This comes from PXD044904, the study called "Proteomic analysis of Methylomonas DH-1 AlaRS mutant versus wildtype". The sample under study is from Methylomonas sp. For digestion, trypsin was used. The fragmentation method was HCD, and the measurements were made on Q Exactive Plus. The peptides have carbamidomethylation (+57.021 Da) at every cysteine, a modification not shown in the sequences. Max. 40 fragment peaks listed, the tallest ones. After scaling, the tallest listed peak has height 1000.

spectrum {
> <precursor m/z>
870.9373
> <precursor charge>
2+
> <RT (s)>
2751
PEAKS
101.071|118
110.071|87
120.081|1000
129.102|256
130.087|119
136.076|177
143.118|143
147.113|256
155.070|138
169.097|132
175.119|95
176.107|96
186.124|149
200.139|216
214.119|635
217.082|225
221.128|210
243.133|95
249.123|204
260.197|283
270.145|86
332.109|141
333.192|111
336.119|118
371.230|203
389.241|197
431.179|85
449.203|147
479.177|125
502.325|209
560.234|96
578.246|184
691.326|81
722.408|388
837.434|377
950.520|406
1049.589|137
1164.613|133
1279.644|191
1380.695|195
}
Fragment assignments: 120.081 is immonium F; 129.102 is y_1-H2O; 130.087 is y_1-NH3; 136.076 is immonium Y; 147.113 is y_1; 186.124 is a_3; 214.119 is b_3; 217.082 is internal-TD; 221.128 is internal-FT-CO; 243.133 is internal-IE; 249.123 is internal-FT; 260.197 is y_2; 332.109 is internal-TDD; 336.119 is internal-DGY; 371.230 is y_3-H2O; 389.241 is y_3; 431.179 is internal-TDDV; 449.203 is internal-IDGY; 479.177 is internal-FTDD; 502.325 is y_4; 722.408 is y_6; 837.434 is y_7; 950.520 is y_8; 1049.589 is y_9; 1164.613 is y_10; 1279.644 is y_11; 1380.695 is y_12
Top hit: GGVFTDDVIDGYIELK
Assignment confidence: secure
PTMs: none
Molecular formula: C79H121N17O27
Calculated mass: 1739.8618 Da
Backbone bonds with an ion: 12 of 15
Source protein: Glutamine synthetase (glnA, A0A177PDV5)
Protein positions: 432-447
Precursor neutral mass: 1739.860 Da